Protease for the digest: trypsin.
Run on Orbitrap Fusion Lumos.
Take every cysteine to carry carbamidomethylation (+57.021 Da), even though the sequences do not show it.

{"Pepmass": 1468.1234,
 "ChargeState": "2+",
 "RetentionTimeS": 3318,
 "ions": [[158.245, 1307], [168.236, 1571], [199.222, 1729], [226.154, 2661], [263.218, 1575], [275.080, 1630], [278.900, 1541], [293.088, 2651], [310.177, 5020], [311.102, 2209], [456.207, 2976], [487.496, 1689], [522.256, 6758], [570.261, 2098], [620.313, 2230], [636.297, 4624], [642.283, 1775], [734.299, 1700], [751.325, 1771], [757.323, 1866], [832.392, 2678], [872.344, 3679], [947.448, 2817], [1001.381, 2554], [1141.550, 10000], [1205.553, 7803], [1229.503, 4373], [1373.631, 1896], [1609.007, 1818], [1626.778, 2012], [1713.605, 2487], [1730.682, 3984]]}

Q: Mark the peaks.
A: 310.177 is y(2) | 522.256 is y(4) | 636.297 is y(5) | 751.325 is y(6) | 1205.553 is y(10) | 226.154 is b(2) | 456.207 is b(4) | 642.283 is b(5) | 757.323 is b(6) | 872.344 is b(7) | 1001.381 is b(8) | 1229.503 is b(10) | 1730.682 is b(14) | 734.299 is y(6)-NH3 | 947.448 is y(8)-CH4SO | 1141.550 is y(10)-CH4SO | 570.261 is internal PPM(ox)ID

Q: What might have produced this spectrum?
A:
  KPDDWDDEIDGEWEPPM(ox)IDNPDYK	0.98

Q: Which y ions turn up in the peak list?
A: y2, y4, y5, y6 and y10.

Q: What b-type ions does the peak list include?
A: b2, b4, b5, b6, b7, b8, b10 and b14.